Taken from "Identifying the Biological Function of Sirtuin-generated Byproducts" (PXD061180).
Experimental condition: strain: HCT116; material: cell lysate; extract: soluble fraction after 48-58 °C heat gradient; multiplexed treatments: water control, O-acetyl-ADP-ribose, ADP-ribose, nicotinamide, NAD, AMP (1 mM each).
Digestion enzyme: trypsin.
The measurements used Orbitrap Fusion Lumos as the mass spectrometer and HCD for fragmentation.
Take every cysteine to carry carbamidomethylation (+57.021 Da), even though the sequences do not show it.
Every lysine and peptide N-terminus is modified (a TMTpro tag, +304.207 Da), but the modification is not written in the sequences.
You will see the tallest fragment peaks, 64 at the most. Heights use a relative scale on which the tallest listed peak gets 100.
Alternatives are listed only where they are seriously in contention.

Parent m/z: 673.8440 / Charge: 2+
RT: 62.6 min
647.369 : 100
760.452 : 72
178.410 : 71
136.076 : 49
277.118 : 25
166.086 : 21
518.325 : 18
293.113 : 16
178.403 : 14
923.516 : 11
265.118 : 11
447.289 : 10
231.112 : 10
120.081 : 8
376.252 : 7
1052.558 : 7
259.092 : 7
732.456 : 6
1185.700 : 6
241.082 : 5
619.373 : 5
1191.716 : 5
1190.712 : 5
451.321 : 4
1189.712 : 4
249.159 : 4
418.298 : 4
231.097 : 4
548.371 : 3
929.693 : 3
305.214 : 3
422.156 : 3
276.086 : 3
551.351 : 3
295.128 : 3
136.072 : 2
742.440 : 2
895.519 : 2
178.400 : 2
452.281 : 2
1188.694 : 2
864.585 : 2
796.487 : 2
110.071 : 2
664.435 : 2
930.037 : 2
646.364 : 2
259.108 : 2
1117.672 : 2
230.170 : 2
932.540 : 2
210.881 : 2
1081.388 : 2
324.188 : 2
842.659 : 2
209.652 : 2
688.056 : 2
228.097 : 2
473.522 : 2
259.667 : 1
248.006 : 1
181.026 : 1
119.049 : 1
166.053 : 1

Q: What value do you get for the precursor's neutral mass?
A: 1345.673 Da = 2 × (m/z − 1.00728).

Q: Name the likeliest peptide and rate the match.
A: AAAEIYEEF
Match confidence: firm
Other contenders: n/a

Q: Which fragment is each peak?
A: {"y1+": 166.09, "y2+": 295.13, "b1+": 376.25, "b2+": 447.29, "b3+": 518.33, "b4+": 647.37, "b5+": 760.45, "b6+": 923.52, "b7+": 1052.56, "y2-H2O+": 277.12, "b5-H2O+": 742.44, "a4+": 619.37, "a5+": 732.46, "a6+": 895.52, "EE-CO internal": 231.10, "EE-H2O internal": 241.08, "EE internal": 259.09, "YE-CO internal": 265.12, "YE internal": 293.11, "YEE internal": 422.16, "immonium F": 120.08, "immonium Y": 136.08, "intact tag": 305.21}

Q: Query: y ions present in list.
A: y1 and y2.

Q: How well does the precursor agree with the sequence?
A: Error +0.6 ppm vs. calculated m/z 673.8436.

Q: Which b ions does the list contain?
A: b1, b2, b3, b4, b5, b6 and b7.